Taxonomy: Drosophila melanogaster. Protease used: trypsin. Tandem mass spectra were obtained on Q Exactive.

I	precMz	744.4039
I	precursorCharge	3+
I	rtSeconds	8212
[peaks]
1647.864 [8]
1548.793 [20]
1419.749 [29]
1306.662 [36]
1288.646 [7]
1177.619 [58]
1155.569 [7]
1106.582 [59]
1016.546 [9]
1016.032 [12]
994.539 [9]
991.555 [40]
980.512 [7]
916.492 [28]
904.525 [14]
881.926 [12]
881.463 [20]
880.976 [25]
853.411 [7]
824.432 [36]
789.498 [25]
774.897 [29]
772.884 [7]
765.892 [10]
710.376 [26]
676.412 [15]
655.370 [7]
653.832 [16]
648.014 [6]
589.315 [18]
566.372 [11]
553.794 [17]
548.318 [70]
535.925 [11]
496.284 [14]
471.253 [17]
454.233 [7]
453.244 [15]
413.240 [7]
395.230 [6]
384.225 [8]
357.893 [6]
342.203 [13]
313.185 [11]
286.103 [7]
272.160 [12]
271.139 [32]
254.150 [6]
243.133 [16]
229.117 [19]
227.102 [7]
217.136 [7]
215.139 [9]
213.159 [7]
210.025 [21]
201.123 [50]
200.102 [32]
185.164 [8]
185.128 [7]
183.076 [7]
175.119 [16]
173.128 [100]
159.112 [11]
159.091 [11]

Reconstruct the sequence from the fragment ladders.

Given a precursor m/z of 744.4039 and a charge of 3+, the neutral mass equals 2230.190 Da.

y ladder, read from the C-terminal end, beginning with water plus a proton (19.018):
y1 175.119: +156.101 = R
y 548.318: +373.199 = an open gap
y 676.412: +128.094 = K
y 789.498: +113.086 = L/I
y 904.525: +115.027 = D
y 991.555: +87.030 = S
y 1106.582: +115.027 = possibly D
y 1177.619: +71.037 = A
y 1306.662: +129.043 = E
y 1419.749: +113.087 = L/I
y 1548.793: +129.044 = E
y 1647.864: +99.071 = V
From the last y ion to the intact peptide (MH+): 583.33 = an open gap

Starting from a proton (1.007), the b series reads from the N-terminus:
b2 201.123: +200.116 = perhaps L/I + S, or T + V (order unknown)
b3 272.160: +71.037 = A
b5 471.253: +199.093 = perhaps A + Q (order unknown)

The complement of y 1647.864 lies 113.09 from b 471.253: L/I

So far the sequence reads [200.116]A[199.093]LVELEA[115.027]SDLK[373.199]R, with masses in place of the unread parts. Read L as L or I.

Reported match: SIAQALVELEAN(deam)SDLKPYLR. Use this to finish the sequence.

200.116 Da is SI, whose residues add up to 200.116.
199.093 Da is QA, whose residues add up to 199.096.
115.027 Da is N(deam), whose residues add up to 115.027.
373.199 Da is PYL, whose residues add up to 373.200.
Calculated mass 2230.185 Da; observed 2230.190 Da.

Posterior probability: 99%
Peak labels: {"a2": 173.128, "y1": 175.119, "internal-IA": 185.128, "internal-LV-CO": 185.164, "internal-AQ": 200.102, "b2": 201.123, "internal-LV": 213.159, "internal-EL-CO": 215.139, "internal-VE": 229.117, "internal-EL": 243.133, "b3-H2O": 254.150, "internal-AQA": 271.139, "b3": 272.160, "internal-IAQ": 313.185, "internal-LVE": 342.203, "internal-IAQA": 384.225, "internal-ALVE": 413.240, "b5-H2O": 453.244, "b5-NH3": 454.233, "b5": 471.253, "y8++": 496.284, "y4": 548.318, "y9++": 553.794, "y10++": 589.315, "y11++": 653.832, "y5": 676.412, "y12++": 710.376, "y13-H2O++": 765.892, "y13++": 774.897, "y6": 789.498, "y14++": 824.432, "y15++": 880.976, "y7": 904.525, "y16++": 916.492, "y8": 991.555, "y18++": 1016.032, "y9": 1106.582, "y10": 1177.619, "y11-H2O": 1288.646, "y11": 1306.662, "y12": 1419.749, "y13": 1548.793, "y14": 1647.864}